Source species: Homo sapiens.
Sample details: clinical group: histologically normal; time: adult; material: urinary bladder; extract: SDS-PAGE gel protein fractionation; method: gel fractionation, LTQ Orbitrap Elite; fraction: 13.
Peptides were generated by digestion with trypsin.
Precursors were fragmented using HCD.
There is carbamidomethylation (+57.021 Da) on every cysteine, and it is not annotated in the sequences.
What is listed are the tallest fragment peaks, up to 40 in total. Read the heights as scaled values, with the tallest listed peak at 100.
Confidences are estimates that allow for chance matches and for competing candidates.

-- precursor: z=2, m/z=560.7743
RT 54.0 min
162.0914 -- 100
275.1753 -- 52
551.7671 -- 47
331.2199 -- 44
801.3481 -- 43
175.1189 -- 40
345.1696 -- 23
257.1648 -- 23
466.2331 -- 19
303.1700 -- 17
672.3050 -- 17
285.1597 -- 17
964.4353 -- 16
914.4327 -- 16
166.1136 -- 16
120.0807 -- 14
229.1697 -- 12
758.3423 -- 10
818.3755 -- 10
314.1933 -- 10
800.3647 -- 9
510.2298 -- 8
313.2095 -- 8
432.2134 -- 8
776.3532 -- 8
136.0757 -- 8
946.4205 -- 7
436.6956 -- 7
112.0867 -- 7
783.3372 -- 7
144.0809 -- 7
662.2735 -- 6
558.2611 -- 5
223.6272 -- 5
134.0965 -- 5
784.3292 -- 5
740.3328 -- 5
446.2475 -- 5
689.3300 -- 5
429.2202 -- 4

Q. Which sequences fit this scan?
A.
1) [Acetyl]-FLENEDRR (confidence 99%)

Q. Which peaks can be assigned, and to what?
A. y1 at 175.12 | y2 at 331.22 | y3 at 446.25 | y5 at 689.33 | y5^2 at 345.17 | y6 at 818.38 | y7^2 at 466.23 | b2 at 303.17 | b3 at 432.21 | b7 at 946.42 | y2-18 at 313.21 | y2-17 at 314.19 | y3-17 at 429.22 | y4-17 at 558.26 | y5-17 at 672.31 | y6-18 at 800.36 | y6-17 at 801.35 | y7-17 at 914.43 | b2-18 at 285.16 | a1 at 162.09 | a2 at 275.18 | p-18^2 at 551.77 | imm(R-17) at 112.09 | imm(F) at 120.08

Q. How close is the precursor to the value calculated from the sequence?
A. Theoretical m/z = 560.7727, thus error = +2.8 ppm.

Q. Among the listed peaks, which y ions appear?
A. y1, y2, y3, y5, y6 and y7.